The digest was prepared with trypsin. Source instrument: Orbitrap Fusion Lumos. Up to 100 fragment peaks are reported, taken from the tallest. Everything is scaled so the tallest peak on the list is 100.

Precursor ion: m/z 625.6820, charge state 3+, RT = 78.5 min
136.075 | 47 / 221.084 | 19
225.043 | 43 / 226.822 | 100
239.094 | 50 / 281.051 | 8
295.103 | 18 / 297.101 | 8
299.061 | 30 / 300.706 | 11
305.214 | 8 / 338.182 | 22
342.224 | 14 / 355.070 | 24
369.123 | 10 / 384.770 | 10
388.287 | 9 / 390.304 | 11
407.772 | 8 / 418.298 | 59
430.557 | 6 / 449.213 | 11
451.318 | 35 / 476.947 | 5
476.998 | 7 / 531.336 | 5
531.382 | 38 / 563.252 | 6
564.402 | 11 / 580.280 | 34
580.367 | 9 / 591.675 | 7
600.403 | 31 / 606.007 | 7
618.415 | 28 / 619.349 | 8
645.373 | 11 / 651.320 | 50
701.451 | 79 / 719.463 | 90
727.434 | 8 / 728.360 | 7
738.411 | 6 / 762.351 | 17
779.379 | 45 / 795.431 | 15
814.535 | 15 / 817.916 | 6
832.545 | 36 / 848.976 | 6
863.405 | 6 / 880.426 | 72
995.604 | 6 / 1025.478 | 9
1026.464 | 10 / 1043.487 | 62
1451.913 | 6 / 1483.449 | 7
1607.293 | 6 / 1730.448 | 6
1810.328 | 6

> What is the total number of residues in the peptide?
Length: 13 residues.

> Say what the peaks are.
[(338.182, "y2"), (580.280, "y4"), (651.320, "y5"), (779.379, "y6"), (880.426, "y7"), (1043.487, "y8"), (418.298, "b1"), (531.382, "b2"), (618.415, "b3"), (719.463, "b4"), (832.545, "b5"), (995.604, "b6"), (449.213, "y3-NH3"), (563.252, "y4-NH3"), (762.351, "y6-NH3"), (863.405, "y7-NH3"), (1025.478, "y8-H2O"), (1026.464, "y8-NH3"), (600.403, "b3-H2O"), (701.451, "b4-H2O"), (814.535, "b5-H2O"), (390.304, "a1"), (136.075, "imm. Y"), (305.214, "intact tag")]

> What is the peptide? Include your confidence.
[+304.2071]-LISTIYTQANQYR
Match confidence: high
Alternative assignments: n/a

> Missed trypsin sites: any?
Missed cleavages: none.